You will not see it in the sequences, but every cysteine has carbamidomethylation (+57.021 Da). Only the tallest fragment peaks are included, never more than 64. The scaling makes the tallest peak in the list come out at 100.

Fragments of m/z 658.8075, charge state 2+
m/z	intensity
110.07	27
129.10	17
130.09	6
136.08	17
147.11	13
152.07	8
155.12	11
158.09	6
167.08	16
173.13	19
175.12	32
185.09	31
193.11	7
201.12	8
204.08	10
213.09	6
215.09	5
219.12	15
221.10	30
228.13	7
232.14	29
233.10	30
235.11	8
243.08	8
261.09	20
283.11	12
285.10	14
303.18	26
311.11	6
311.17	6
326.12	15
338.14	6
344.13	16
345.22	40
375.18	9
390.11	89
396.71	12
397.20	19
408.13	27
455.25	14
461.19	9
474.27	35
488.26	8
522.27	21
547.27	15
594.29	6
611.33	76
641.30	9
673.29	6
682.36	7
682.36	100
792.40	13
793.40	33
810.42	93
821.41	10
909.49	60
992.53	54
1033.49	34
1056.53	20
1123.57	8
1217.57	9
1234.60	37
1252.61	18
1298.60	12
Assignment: EMM[Oxidation]VQAHELGR (near certain)
Modified residues: oxidation on M3; Chemical formula: C53H89N17O18S2; Calculated monoisotopic mass: 1315.6013 Da; Precursor mass error: -0.6 ppm; Explained intensity: 61%; Bonds covered: 10 of 10; Stretches of unproven order: none
Fragment matches: 110.07 is imm. H, 158.09 is y1-NH3, 175.12 is y1, 228.13 is internal-VQ, 232.14 is y2, 233.10 is a2, 243.08 is b2-H2O, 261.09 is b2, 338.14 is internal-AHE, 344.13 is b3-CH4SO, 345.22 is y3, 390.11 is b3-H2O, 396.71 is y7-H2O^2, 408.13 is b3, 455.25 is y8^2, 474.27 is y4, 594.29 is y10^2, 611.33 is y5, 682.36 is y6, 793.40 is y7-NH3, 810.42 is y7, 909.49 is y8, 992.53 is y9-CH4SO, 1056.53 is y9, 1123.57 is y10-CH4SO

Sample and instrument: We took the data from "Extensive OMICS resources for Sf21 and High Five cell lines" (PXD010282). Species listed for the study: Spodoptera frugiperda and Trichoplusia ni. Conditions of this sample: strain: Sf21; material: cells; extract: tryptic peptides, high pH reversed-phase prefractionated; method: MaxQuant Andromeda peak list, HCD FTMS. Protein digestion was performed with trypsin. Multiply charged fragments may be listed at their singly charged m/z, since the data were charge-deconvoluted.